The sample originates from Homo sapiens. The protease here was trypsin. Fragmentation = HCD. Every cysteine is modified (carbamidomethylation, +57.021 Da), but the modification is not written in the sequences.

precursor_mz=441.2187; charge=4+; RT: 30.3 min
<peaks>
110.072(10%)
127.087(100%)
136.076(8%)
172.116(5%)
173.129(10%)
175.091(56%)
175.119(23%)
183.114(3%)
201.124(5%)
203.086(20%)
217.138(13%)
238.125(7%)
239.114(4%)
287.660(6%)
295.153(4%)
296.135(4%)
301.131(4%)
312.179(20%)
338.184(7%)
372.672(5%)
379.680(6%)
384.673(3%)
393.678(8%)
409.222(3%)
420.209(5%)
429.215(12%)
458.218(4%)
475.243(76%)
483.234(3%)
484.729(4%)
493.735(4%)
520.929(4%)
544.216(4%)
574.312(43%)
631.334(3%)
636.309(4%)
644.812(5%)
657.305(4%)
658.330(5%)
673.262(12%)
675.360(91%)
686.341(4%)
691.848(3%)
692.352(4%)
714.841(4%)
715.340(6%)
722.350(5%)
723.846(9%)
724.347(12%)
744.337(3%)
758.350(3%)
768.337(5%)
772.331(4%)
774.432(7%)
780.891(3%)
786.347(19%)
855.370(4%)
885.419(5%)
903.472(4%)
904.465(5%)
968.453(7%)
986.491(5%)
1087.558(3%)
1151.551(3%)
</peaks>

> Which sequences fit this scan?
AMLGTHTM[Oxidation]EVTVYHR
ID confidence: high, 99%

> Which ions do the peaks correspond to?
mz,ion
675.360,y5
475.243,y3
175.091,a2
574.312,y4
175.119,y1
203.086,b2
312.179,y2
724.347,y12(2+) M+1
110.072,imm. H
173.129,int VT-CO
723.846,y12(2+)
136.076,imm. Y
238.125,y3(2+)
338.184,y5(2+)
774.432,y6
715.340,y12-NH3(2+)
287.660,y4(2+)
658.330,y5-NH3
644.812,y10(2+)
201.124,int VT
692.352,y12-CH4SO(2+) M+1
239.114,int TH
458.218,y3-NH3
295.153,y2-NH3
301.131,int YH
903.472,y7
714.841,y12-H2O(2+)
296.135,int GTH
183.114,int VT-H2O
691.848,y12-CH4SO(2+)
1087.558,y9-CH4SO
409.222,int LGTH
1151.551,y9